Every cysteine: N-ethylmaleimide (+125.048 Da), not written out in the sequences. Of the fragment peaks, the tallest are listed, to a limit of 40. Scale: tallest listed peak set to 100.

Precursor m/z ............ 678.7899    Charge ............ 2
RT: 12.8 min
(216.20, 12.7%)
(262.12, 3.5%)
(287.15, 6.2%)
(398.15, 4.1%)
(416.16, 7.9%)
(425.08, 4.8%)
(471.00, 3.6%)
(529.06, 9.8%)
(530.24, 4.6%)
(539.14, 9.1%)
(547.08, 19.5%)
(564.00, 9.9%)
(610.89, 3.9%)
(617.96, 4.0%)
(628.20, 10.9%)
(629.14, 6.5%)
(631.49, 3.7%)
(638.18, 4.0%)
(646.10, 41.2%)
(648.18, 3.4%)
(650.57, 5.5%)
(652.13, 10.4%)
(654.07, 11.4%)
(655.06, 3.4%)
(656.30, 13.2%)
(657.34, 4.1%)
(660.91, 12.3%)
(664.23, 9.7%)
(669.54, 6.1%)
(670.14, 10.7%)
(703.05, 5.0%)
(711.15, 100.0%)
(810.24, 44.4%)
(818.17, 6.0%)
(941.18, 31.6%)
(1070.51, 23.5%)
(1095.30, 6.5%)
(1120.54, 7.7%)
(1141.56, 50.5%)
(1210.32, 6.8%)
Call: SQAEMVGDNYDK [near certain, 99%]
PTMs: none
Precursor mass error: -0.8 ppm
Intensity explained: 78%
Cleavages seen: 10 of 11
Observed mass: 1355.565 Da
Marked peaks:
- y6+, 711.15
- y10+, 1141.56
- y7+, 810.24
- b6+, 646.10
- y8+, 941.18
- y9+, 1070.51
- b5+, 547.08
- b2+, 216.20
- y5+, 654.07
- b6-H2O+, 628.20
- b5-H2O+, 529.06
- y4+, 539.14
- b4+, 416.16
- b11+, 1210.32
- b10+, 1095.30
- b3+, 287.15
- b8+, 818.17
- b7+, 703.05
- y3+, 425.08
- b4-H2O+, 398.15
- y8++, 471.00
- y2+, 262.12
- y5+ 13C, 655.06

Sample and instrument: The enzyme used for digestion was trypsin. Measured on Orbitrap Fusion Lumos (CID). MS2 resolution: low (0.5 m/z tolerance).